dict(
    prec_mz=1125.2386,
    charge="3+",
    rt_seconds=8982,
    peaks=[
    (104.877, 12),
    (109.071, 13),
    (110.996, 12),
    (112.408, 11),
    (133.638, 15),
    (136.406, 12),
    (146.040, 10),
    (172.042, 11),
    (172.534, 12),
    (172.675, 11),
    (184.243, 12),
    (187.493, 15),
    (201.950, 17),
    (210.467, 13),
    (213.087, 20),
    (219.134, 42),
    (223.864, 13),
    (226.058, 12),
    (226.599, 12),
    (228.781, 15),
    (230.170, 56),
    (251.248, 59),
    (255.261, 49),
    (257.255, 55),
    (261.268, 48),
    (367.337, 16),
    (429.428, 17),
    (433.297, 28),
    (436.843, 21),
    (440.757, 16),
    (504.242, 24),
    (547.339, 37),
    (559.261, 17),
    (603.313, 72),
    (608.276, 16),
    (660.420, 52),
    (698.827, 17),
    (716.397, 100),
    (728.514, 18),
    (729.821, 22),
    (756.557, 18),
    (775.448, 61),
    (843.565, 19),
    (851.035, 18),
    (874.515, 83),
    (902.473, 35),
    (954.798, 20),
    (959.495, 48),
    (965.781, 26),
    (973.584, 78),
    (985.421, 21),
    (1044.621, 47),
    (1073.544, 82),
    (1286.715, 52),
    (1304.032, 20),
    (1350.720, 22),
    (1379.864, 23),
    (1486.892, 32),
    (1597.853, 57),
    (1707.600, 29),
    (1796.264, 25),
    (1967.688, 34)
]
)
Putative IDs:
1. (tmt)-NC(cam)VIWGNHSSTQYPDVNQAVVDLNGK(tmt) (confidence 99%)
PTMs: a TMT 6/10/11-plex tag on the N-terminus, carbamidomethylation on C2 and a TMT 6/10/11-plex tag on K26 | Share of listed intensity explained: 50% | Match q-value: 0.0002 | Protein: Malate dehydrogenase (MGAL_10B049307, Q3S892) | Residues: 180-205 | Organism: Mytilus galloprovincialis | Neutral mass: 3372.694 Da
Interpreted peaks:
213.087	int. PD
230.170	cleaved tag
433.297	y2
504.242	b2
547.339	y3
603.313	b3
660.420	y4
716.397	b4
775.448	y5
874.515	y6
902.473	b5
959.495	b6
973.584	y7
1044.621	y8
1073.544	b7
1286.715	y10
1597.853	y13

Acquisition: Source organism: Mytilus galloprovincialis. Recorded for this sample: run type: fraction series; material: gills; mixed conditions: control, solvent control (acetone) and TDCPP 10 µg/L at 7 and 28 days; extract: high pH reversed-phase peptide fraction; fraction: fraction 7. The sample was digested using trypsin. MS used: LTQ Orbitrap Elite.